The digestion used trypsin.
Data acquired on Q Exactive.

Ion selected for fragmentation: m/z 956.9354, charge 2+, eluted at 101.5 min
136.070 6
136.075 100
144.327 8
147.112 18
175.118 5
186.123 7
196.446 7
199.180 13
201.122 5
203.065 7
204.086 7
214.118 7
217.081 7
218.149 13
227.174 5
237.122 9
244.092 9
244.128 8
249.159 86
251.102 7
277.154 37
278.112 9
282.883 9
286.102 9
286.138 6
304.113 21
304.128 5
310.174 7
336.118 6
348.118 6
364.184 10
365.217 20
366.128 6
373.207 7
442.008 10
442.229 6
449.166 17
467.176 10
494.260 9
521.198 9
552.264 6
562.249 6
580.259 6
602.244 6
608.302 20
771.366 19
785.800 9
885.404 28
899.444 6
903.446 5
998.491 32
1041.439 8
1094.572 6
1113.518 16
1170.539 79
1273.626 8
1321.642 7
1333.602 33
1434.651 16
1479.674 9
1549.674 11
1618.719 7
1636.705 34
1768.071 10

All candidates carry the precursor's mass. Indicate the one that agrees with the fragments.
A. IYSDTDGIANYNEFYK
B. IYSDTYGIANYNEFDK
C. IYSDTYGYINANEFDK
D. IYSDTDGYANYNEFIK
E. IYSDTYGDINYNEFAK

E = IYSDTYGDINYNEFAK. b and y ions matched in the spectrum: 9 for A, 10 for B, 10 for C, 9 for D and 17 for E.

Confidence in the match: high, 99%
Ions assigned: 136.075 immonium Y, 249.159 a2, 1170.539 y10, 277.154 b2, 1636.705 y14, 1333.602 y11, 998.491 y8, 885.404 y7, 304.113 internal-SDT, 608.302 y5, 365.217 y3, 771.366 y6, 147.112 y1, 1434.651 y12, 1113.518 y9, 218.149 y2, 1549.674 y13, 467.176 internal-YSDT, 364.184 b3, 494.260 y4, 278.112 internal-NY, 286.102 internal-SDT-18, 521.198 internal-NYNE, 244.092 internal-NE, 251.102 internal-YS, 203.065 internal-SD, 217.081 internal-DT, 552.264 a5, 366.128 internal-YSD, 286.138 internal-GDI, 348.118 internal-YSD-18, 336.118 internal-YGD, 580.259 b5, 562.249 b5-18, 201.122 y2-17